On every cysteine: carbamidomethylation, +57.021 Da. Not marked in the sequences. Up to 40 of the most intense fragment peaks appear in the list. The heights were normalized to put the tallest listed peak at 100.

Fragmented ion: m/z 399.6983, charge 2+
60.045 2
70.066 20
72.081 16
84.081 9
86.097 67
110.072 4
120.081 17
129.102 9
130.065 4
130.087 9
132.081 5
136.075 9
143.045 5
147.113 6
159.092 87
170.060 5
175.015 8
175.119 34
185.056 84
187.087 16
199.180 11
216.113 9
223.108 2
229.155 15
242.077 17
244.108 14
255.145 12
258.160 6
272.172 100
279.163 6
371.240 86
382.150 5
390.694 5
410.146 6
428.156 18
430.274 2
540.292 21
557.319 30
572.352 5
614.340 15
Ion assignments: 60.045: a_1 | 70.066: Imm-P | 72.081: Imm-V | 159.092: Imm-W | 175.119: y_1 | 185.056: b_2 | 216.113: internal-GW-CO | 242.077: b_3 | 244.108: internal-GW | 255.145: y_2-NH3 | 272.172: y_2 | 279.163: y_4^2 | 371.240: y_3 | 390.694: precursor-H2O^2 | 410.146: b_4-H2O | 428.156: b_4 | 540.292: y_4-NH3 | 557.319: y_4 | 614.340: y_5
Candidate: SN(-17.03)GWVPR
Confidence: 0.75
Other possibilities: another sequence or form - 0.25
Observed mass: 797.382 Da

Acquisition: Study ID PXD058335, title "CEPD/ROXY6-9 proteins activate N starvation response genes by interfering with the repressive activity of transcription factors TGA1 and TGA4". Sampled organism(s): Arabidopsis thaliana. Conditions of this sample: strain: Col-0; material: root; treatment: biotin 150 µM, 1 h; extract: streptavidin pull-down of biotinylated proteins. Digest: trypsin. Tandem mass spectra were obtained on Q Exactive HF. Fragment m/z values are singly charged equivalents where a charge could be assigned, and as recorded otherwise.